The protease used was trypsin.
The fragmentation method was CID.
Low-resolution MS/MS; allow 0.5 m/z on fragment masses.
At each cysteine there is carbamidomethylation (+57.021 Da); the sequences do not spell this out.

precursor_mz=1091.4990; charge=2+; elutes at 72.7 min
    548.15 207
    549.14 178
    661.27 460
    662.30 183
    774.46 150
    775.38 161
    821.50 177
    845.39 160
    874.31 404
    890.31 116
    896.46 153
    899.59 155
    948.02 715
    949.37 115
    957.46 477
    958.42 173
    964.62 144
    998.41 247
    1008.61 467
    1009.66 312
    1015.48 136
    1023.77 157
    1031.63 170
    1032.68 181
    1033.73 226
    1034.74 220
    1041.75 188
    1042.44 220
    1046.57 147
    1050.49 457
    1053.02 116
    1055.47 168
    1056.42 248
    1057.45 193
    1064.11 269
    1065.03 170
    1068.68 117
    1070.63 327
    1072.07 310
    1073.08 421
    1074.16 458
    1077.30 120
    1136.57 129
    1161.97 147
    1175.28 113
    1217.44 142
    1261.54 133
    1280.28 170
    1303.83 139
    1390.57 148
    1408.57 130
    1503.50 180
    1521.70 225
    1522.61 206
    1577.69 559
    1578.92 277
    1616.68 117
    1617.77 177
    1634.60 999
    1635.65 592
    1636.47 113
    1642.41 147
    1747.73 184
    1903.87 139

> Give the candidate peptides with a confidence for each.
* DATFLGPDDNQYAILEEDR, 99%

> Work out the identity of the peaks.
661.27 → y5
774.46 → y6 +I
845.39 → y7 +A
1008.61 → y8 +Y
1136.57 → y9 +Q
1577.69 → y13
1634.60 → y14 +G
1747.73 → y15 +L
874.31 → y15^2
948.02 → y16^2 +F
998.41 → y17^2 +T
1046.57 → b10
1408.57 → b13 +QYA
1521.70 → b14 +I
1390.57 → b13-18
1503.50 → b14-18
548.15 → y4 or b5
1616.68 → b15-18 or y14-18
1617.77 → b15-17 or y14-17
662.30 → y5 13C
1009.66 → y8 13C
1522.61 → b14 13C
1635.65 → y14 13C

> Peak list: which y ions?
y5, y6, y7, y8, y9, y13, y14, y15, y16 and y17.